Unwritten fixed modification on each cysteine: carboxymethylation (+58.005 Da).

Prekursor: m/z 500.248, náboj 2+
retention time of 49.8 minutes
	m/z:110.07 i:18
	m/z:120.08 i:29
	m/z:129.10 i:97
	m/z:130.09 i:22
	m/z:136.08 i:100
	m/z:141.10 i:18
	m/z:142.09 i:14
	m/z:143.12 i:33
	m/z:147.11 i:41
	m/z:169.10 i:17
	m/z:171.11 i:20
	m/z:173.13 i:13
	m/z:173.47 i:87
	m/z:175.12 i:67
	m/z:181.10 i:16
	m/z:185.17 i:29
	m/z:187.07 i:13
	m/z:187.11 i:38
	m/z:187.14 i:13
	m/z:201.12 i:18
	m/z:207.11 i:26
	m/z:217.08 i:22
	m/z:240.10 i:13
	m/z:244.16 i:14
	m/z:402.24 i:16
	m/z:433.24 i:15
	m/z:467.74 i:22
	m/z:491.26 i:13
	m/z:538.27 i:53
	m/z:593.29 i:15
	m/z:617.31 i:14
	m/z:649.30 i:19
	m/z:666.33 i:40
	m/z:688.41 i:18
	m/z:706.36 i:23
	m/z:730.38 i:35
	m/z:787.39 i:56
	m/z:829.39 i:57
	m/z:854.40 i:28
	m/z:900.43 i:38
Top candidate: VAYQAYER [0.99]
Modified residues: none
Monoisotopic mass: 998.4821 Da
Share of listed intensity explained: 34%
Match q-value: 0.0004
From protein: Transmembrane and coiled-coil domain protein 3 (TMCC3, Q9ULS5)
Residues: 365-372
Precursor neutral mass: 998.481 Da
Peaks accounted for:
136.08: immonium Y
175.12: y1
829.39: y6
538.27: y4
666.33: y5
900.43: y7
143.12: a2
171.11: b2
649.30: y5-NH3

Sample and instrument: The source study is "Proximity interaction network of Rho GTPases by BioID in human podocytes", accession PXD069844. The sample analysed here came from Homo sapiens. Conditions of this sample: material: immortalized podocytes, streptavidin pulldown; treatment: BioID bait Cdc42; genotype: wild type. Proteolysis was carried out with trypsin. Acquisition was done on Orbitrap Fusion.